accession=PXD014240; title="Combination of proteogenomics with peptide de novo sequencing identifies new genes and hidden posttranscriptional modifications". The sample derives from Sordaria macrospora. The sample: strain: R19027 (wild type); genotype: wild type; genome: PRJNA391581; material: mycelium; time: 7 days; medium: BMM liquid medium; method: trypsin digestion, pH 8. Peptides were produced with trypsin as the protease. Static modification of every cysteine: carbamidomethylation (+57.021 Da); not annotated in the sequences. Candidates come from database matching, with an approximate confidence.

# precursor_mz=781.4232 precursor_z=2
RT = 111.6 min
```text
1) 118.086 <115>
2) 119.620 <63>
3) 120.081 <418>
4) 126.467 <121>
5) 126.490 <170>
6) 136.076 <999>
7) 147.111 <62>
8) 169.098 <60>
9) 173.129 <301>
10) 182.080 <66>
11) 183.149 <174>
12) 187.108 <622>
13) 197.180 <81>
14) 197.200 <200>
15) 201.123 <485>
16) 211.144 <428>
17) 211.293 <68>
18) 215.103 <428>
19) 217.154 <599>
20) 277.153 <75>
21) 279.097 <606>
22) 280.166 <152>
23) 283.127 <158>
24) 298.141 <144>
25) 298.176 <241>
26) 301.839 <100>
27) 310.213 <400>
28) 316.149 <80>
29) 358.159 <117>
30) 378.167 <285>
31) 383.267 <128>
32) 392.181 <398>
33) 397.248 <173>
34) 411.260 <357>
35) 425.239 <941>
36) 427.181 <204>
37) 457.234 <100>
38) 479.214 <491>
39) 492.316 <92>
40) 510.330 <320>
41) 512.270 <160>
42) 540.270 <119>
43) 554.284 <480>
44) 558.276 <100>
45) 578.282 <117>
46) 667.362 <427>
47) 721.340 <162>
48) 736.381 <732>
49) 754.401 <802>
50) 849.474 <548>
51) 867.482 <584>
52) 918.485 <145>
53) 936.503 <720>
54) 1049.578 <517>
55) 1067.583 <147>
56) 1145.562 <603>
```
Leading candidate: LSPLVDELSLYDVV - 0.99
Chemical formula: C72H116N14O24; Monoisotopic mass: 1560.8287 Da; Precursor error: +2.0 ppm; Intensity explained: 80%; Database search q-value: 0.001; Source protein: Malate dehydrogenase (SMACR_07106, A0A8S8ZPP0); Observed mass: 1560.832 Da; Cleavage: one end was not made by the enzyme; Residues whose order the peaks leave open: L1-S2, D6-E7, S9-L10, Y11-D12
Assigned peaks:
y1 118.086
y2 217.154
b2 201.123
b3 298.176
b4 411.260
b5 510.330
b7 754.401
b8 867.482
b10 1067.583
b3-18 280.166
b5-18 492.316
b7-18 736.381
b8-18 849.474
b9-18 936.503
b10-18 1049.578
a2 173.129
a4 383.267
int(PL-28) 183.149
int(VD-28) 187.108
int(PL) 211.144
int(VD) 215.103
int(LY) 277.153
int(YD) 279.097
int(PLV) 310.213
int(DEL) 358.159
int(YDV) 378.167
int(LYD) 392.181
int(SPLV) 397.248
int(PLVD) 425.239
int(SLYD) 479.214
int(PLVDE) 554.284
int(PLVDEL) 667.362
imm Y 136.076